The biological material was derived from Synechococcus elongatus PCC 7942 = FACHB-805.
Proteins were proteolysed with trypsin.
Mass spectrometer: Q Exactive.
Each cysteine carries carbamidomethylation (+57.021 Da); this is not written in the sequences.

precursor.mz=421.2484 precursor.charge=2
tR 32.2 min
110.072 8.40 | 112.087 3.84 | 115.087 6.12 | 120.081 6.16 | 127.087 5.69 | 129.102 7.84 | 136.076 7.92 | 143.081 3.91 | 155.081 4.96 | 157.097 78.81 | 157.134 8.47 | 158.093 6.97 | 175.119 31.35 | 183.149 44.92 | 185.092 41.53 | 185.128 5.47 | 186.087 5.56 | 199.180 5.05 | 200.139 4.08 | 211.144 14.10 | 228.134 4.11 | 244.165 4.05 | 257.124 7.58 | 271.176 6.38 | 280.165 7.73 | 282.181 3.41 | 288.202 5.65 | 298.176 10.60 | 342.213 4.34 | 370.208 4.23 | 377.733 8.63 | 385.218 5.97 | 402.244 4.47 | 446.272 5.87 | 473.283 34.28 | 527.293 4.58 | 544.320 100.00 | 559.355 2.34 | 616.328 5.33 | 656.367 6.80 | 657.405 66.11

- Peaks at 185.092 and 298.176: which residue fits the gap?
  The interval measures 113.084 and matches leucine or isoleucine (L/I), residue mass 113.084.

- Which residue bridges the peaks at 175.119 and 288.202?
  The gap amounts to 113.083; the matching residue is leucine or isoleucine (L/I) at residue mass 113.084.

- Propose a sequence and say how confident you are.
  SPLAANLR - 99%

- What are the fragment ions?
  544.320 [y_5], 157.097 [a_2], 657.405 [y_6], 183.149 [PL-CO internal], 185.092 [b_2], 473.283 [y_4], 175.119 [y_1], 211.144 [PL internal], 298.176 [b_3], 377.733 [y_7^2], 157.134 [LA-CO internal], 280.165 [b_3-H2O], 257.124 [AAN internal], 158.093 [y_1-NH3], 271.176 [y_2-NH3], 115.087 [AA-CO internal], 385.218 [y_3-NH3], 288.202 [y_2], 186.087 [AN internal], 185.128 [LA internal], 527.293 [y_5-NH3], 402.244 [y_3], 370.208 [LAAN internal], 228.134 [NL internal], 200.139 [NL-CO internal], 143.081 [AA internal], 112.087 [imm R-NH3], 282.181 [PLA internal]

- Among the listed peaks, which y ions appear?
  y1, y2, y3, y4, y5, y6 and y7.

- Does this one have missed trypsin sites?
  No, none.